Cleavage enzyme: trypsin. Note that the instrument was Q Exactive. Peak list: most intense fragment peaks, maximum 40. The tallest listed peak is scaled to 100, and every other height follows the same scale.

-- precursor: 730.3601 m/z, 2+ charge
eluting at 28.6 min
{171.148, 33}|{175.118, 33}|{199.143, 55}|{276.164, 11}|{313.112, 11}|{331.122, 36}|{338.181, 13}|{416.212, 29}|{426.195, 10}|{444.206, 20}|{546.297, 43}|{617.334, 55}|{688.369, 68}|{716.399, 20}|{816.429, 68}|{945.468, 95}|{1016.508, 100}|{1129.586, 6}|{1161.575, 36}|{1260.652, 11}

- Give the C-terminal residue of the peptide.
  That is arginine (R).

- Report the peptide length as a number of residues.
  15 amino acid residues.

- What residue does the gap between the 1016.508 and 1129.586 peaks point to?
  The spacing of 113.078 matches leucine or isoleucine (L/I), whose residue mass is 113.084.

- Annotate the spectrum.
  1016.508 (y10); 945.468 (y9); 688.369 (y7); 816.429 (y8); 617.334 (y6); 546.297 (y5); 331.122 (b4); 175.118 (y1); 416.212 (a5); 444.206 (b5); 276.164 (y2); 313.112 (b4-H2O); 426.195 (b5-H2O); 1129.586 (y11)

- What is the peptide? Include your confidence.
  * AGSDLAEQAAGNVTR - 0.99

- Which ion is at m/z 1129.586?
  The m/z 1129.586 peak is y11, meaning the last 11 residues (LAEQAAGNVTR), charge 1+.